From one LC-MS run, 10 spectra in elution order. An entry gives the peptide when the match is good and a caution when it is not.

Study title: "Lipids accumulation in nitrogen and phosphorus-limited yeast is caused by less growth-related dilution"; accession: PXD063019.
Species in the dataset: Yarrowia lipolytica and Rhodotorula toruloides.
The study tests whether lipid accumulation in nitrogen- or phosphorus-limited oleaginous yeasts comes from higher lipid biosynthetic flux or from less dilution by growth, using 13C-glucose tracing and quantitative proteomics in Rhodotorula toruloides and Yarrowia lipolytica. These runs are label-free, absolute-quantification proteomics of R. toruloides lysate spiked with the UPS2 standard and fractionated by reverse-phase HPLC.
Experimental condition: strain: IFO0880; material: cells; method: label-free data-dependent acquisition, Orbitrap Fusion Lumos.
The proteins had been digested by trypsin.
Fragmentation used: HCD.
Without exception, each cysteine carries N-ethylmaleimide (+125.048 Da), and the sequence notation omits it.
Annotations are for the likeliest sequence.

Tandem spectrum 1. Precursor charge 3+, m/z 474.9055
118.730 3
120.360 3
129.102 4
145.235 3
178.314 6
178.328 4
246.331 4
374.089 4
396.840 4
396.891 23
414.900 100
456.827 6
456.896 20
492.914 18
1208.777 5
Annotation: no assignments
Interpretation: unidentified

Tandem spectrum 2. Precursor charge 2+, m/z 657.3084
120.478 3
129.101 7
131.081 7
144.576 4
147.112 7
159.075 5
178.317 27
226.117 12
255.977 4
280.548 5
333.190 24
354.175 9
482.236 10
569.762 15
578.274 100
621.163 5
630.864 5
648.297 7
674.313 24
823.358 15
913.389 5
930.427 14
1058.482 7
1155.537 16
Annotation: no assignments
Interpretation: none found

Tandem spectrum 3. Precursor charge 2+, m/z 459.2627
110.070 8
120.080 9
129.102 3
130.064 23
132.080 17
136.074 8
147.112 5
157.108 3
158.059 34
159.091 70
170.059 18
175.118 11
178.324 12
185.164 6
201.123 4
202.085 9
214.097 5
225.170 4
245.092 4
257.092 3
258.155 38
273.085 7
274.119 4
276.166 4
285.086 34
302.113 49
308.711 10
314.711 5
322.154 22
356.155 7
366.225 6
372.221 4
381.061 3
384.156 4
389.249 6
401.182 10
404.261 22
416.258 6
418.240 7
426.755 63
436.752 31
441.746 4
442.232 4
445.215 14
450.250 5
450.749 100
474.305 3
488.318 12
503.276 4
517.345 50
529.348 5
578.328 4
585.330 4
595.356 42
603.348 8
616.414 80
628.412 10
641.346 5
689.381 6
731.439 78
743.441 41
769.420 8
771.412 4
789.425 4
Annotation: {"y1-H2O": 129.10, "y1": 147.11, "immonium W": 159.09, "internal-TR": 258.16, "a2": 274.12, "b2": 302.11, "y5++": 308.71, "y6++": 366.23, "b3": 401.18, "y3": 404.26, "parent-NH3++": 450.75, "y4": 517.35, "y5": 616.41, "y6": 731.44, "b6": 771.41}
Interpretation: WDVITRK
Conf.: 0.65

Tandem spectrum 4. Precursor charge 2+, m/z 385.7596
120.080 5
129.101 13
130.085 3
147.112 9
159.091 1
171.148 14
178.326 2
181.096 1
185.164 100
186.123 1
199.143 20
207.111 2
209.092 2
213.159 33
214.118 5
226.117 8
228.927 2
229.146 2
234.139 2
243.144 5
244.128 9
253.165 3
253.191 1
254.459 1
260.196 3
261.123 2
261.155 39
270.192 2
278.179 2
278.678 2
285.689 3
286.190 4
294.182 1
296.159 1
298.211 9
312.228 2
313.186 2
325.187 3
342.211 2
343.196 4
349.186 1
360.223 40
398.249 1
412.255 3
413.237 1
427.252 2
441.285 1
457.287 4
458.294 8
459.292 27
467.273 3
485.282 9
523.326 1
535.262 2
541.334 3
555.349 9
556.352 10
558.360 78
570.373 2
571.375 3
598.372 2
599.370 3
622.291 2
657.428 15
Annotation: {"y1-H2O": 129.10, "y1-NH3": 130.09, "y1": 147.11, "internal-VV-CO": 171.15, "a2": 185.16, "internal-VN-CO": 186.12, "internal-VV": 199.14, "b2": 213.16, "internal-VN": 214.12, "y2-H2O": 243.14, "y2-NH3": 244.13, "y2": 261.16, "internal-VVV": 298.21, "b3": 312.23, "internal-VVN": 313.19, "y3-H2O": 342.21, "y3-NH3": 343.20, "y3": 360.22, "internal-VVVN": 412.26, "y4": 459.29, "y5-NH3": 541.33, "y5": 558.36, "y6": 657.43}
Interpretation: LVVVVNK
Conf.: 0.95
Bonds covered: 6 of 6
Probably co-isolated: LRQSLPPTLK, 3+, precursor 384.91. Ions: y2 260.20, b2 270.19, b3 398.25, y4 458.29, b4 485.28, y5 555.35

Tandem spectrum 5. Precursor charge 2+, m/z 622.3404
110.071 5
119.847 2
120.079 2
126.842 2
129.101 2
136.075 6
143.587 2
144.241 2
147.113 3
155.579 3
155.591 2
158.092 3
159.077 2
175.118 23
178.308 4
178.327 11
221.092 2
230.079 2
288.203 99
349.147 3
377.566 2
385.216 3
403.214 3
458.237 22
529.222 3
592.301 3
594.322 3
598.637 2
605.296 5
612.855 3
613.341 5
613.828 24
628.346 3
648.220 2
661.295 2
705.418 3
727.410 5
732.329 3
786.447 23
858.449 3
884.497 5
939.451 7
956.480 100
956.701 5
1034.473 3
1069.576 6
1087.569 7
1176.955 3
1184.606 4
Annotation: {"y1-NH3": 158.09, "y1": 175.12, "internal-ND": 230.08, "y2": 288.20, "y3-H2O": 385.22, "b4": 458.24, "parent-H2O++": 613.34, "parent-NH3++": 613.83, "b6": 628.35, "b7": 727.41, "y7": 786.45, "b9-NH3": 939.45, "b9": 956.48, "y10": 1087.57}
Interpretation: RSVDVAVNDLR
Conf.: 0.95
Bonds covered: 6 of 10

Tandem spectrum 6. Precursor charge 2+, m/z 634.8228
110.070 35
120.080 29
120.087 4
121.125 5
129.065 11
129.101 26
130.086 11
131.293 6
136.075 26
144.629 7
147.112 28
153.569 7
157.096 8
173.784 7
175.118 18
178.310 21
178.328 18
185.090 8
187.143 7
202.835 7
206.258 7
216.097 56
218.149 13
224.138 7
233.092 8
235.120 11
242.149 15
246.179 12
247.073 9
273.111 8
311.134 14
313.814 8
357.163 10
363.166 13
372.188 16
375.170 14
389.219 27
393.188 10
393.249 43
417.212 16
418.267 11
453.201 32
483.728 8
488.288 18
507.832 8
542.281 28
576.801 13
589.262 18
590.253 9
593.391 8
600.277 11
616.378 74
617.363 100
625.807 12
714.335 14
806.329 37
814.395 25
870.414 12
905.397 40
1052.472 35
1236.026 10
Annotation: no assignments
Interpretation: unassigned

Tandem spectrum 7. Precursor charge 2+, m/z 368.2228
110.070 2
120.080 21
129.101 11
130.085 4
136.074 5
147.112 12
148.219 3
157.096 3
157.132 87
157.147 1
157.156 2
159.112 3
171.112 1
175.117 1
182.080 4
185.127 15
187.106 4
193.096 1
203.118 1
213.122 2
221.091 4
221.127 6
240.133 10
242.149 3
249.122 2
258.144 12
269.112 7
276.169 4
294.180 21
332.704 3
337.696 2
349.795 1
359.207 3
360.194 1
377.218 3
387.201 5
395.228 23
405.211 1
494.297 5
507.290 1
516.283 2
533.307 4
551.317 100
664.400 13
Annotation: {"immonium F": 120.08, "y1-H2O": 129.10, "y1-NH3": 130.09, "y1": 147.11, "internal-GV": 157.10, "a2": 157.13, "internal-LG": 171.11, "b2": 185.13, "internal-TF-CO": 221.13, "internal-GVT-H2O": 240.13, "b3": 242.15, "internal-TF": 249.12, "internal-GVT": 258.14, "y2-H2O": 276.17, "y2": 294.18, "y6++": 332.70, "y3-H2O": 377.22, "y3": 395.23, "internal-GVTF": 405.21, "y4": 494.30, "y5-H2O": 533.31, "y5": 551.32, "y6": 664.40}
Interpretation: ALGVTFK
Conf.: 0.95
Bonds covered: 6 of 6

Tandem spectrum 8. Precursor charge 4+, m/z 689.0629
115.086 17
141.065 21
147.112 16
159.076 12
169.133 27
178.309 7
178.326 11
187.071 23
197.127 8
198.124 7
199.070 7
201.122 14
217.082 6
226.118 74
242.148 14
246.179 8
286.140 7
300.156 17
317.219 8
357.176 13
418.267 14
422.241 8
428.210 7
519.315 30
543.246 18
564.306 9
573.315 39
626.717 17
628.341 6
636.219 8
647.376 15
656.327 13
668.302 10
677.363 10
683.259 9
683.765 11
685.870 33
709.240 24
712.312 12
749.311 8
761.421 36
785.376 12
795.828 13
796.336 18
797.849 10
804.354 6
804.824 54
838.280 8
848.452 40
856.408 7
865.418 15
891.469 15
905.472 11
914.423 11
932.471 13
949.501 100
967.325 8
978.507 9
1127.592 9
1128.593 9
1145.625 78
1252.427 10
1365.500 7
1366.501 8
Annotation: no assignments
Interpretation: no peptide assigned

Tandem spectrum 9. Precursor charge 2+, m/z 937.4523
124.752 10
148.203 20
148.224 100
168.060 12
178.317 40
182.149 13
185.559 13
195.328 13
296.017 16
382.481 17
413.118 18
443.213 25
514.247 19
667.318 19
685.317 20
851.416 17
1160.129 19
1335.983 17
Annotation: no assignments
Interpretation: no reliable match

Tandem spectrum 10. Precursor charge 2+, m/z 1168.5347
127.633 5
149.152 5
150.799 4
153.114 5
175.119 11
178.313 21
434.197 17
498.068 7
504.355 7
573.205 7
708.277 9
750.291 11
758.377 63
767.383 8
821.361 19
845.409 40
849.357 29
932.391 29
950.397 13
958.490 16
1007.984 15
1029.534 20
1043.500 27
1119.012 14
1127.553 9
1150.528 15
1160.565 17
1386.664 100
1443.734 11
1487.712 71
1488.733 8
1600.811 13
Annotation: no assignments
Interpretation: no peptide assigned